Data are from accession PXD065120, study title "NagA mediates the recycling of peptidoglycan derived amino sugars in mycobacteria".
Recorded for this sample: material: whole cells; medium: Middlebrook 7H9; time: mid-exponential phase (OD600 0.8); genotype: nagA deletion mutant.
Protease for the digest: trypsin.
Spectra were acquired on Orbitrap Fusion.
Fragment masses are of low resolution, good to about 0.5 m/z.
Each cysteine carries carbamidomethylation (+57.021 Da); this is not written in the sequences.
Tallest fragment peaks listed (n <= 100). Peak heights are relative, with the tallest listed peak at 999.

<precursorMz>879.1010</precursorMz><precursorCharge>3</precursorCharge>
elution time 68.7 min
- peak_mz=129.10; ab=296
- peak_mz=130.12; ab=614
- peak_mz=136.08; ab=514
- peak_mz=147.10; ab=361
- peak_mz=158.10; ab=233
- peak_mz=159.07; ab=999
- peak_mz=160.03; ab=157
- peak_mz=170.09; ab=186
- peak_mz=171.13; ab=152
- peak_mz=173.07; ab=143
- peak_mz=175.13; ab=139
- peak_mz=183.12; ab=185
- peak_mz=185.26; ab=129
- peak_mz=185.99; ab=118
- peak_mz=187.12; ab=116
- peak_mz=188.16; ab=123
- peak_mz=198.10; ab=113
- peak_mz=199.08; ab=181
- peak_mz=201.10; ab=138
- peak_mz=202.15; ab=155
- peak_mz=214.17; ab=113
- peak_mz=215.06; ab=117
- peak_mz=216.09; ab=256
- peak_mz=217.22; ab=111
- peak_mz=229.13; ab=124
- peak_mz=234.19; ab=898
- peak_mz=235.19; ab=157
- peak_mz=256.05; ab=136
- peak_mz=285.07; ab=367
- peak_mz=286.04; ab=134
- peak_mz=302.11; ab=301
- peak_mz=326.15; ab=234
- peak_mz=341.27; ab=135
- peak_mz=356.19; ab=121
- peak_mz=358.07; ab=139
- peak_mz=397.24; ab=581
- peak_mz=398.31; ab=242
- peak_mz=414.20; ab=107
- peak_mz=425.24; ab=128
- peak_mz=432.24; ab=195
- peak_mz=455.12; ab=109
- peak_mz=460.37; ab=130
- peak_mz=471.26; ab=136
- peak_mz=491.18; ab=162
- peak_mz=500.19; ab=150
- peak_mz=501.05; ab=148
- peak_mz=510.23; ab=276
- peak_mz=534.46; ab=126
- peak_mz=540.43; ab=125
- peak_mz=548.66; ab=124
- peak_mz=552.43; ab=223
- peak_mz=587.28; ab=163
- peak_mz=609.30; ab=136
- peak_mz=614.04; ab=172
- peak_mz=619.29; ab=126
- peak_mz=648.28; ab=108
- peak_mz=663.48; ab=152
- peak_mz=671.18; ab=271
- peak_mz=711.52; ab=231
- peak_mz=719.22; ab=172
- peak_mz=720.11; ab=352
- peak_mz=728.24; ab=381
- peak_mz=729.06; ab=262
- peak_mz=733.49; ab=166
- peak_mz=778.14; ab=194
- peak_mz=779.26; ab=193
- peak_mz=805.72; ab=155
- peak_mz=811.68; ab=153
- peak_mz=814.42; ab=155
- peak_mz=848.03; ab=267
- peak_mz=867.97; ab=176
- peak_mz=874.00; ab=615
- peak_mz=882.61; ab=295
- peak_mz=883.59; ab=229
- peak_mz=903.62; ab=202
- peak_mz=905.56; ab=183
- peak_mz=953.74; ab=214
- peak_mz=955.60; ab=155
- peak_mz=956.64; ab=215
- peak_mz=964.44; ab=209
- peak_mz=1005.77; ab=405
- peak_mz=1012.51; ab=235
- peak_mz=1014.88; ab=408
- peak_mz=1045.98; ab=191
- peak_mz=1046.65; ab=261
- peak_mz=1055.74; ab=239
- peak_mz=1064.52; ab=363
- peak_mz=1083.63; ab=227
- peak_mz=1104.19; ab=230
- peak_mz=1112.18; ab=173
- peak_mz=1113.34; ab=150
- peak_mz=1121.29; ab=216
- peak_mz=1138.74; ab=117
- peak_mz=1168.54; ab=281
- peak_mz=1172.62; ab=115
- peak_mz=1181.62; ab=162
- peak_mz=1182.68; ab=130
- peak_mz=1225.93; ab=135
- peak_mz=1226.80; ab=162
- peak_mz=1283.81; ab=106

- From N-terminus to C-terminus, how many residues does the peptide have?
  23 residues in total.

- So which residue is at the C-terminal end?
  K, that is, lysine.

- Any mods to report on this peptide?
  Negative.

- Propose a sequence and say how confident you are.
  WDEDGEKRIPLDVAEGDTVIYSK - 99%

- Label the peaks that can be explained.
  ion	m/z
y1+	147.10
y2+	234.19
y3+	397.24
y4+	510.23
y5+	609.30
y8+	882.61
y11+	1181.62
b2+	302.11
b10++	614.04
b12++	728.24
y1-H2O+	129.10
y1-NH3+	130.12
y10-H2O+	1064.52
Imm-Y	136.08
Imm-W	159.07
y11+ 13C	1182.68

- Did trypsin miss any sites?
  Cleavage was missed after K7 and R8, for a total of 2.

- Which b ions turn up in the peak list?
  b2, b10 and b12.